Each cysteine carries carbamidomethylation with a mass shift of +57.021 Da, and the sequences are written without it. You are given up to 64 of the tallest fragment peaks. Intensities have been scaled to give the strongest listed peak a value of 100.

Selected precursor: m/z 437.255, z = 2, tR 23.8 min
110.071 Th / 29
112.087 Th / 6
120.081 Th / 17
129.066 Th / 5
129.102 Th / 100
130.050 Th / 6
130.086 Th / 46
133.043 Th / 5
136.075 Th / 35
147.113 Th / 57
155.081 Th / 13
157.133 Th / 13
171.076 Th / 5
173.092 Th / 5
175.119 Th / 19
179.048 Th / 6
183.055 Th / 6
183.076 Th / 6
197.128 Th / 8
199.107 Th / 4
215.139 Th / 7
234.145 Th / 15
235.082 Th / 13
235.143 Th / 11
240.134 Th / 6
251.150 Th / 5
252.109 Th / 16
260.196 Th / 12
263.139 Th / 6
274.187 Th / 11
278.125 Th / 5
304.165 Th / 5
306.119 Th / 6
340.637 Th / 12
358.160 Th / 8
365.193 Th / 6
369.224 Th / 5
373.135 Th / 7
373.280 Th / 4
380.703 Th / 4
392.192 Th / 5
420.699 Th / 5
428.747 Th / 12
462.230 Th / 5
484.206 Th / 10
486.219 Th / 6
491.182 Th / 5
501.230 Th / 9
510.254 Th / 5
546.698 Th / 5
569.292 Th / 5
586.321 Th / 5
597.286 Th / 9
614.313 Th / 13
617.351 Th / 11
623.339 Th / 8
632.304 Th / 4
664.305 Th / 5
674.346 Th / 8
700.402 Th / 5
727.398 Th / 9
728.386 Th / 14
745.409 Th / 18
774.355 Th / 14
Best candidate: KQEDLLK
Assignment confidence: firm, 99%
Mods: none | Molecular formula: C38H68N10O13 | Calculated mass: 872.4967 Da | Share of listed intensity explained: 46% | Backbone bonds with an ion: 5 of 6 | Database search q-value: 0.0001 | Source protein: Programmed cell death 6-interacting protein (PDCD6IP, E1BKM4) | Protein's organism: Bos taurus | Observed mass: 872.495 Da | Residues the ladder does not order: E3-D4
Assignments: 129.102: y1-H2O, 130.086: y1-NH3, 147.113: y1, 240.134: b2-NH3, 260.196: y2, 358.160: internal-EDL, 373.135: internal-QED, 373.280: y3, 484.206: b4-NH3, 486.219: internal-QEDL, 501.230: b4, 586.321: a5, 597.286: b5-NH3, 614.313: b5, 617.351: y5, 727.398: b6, 728.386: y6-NH3, 745.409: y6

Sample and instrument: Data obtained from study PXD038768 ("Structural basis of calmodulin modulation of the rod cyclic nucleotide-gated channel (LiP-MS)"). The sample analysed here came from Bos taurus. Sample details: material: rod outer segment membranes. The proteins were cleaved with trypsin. Instrument used: Orbitrap Exploris 480. Fragmentation used: HCD.